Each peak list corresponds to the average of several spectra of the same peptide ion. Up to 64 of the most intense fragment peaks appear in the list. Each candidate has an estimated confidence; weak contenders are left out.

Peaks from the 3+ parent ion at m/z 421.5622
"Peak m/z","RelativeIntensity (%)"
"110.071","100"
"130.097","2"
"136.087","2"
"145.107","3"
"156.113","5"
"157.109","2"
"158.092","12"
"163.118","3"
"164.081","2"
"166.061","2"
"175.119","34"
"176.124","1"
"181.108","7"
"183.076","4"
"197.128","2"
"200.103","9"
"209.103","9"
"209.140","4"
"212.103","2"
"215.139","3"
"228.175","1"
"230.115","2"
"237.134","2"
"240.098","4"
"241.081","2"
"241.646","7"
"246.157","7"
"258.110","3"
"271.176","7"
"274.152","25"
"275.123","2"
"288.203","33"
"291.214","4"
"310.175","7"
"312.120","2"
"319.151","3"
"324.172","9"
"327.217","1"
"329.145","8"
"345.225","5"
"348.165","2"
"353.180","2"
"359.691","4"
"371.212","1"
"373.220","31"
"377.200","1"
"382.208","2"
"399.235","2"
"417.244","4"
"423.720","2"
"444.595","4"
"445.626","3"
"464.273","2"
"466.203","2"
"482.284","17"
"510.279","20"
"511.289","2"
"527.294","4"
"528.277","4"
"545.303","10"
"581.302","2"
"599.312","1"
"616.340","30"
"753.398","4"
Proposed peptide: (itraq4)-EVHHAQEIR - 99%
Calculated mass: 1261.6649 Da; Share of listed intensity explained: 86%; Order taken from the database: none
What each peak is:
mz,ion
110.071,Imm-H
145.107,whole tag
157.109,y1-H2O
158.092,y1-NH3
175.119,y1
176.124,y1 M+1
181.108,internal HA-CO
200.103,internal AQ
209.103,internal HA
209.140,internal VH-CO
230.115,internal QE-CO
237.134,internal VH
240.098,internal QE-H2O
246.157,a1
258.110,internal QE
271.176,y2-NH3
274.152,b1
275.123,internal HH
288.203,y2
324.172,b4^2
329.145,internal AQE
345.225,a2
359.691,b5^2
373.220,b2
377.200,y6^2
399.235,y3-H2O
417.244,y3
423.720,b6^2
466.203,internal HAQE
482.284,a3
510.279,b3
511.289,b3 M+1
527.294,y4-H2O
528.277,y4-NH3
545.303,y4
599.312,y5-NH3
616.340,y5
753.398,y6

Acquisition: The sample comes from Arabidopsis thaliana. Precursors were fragmented using HCD.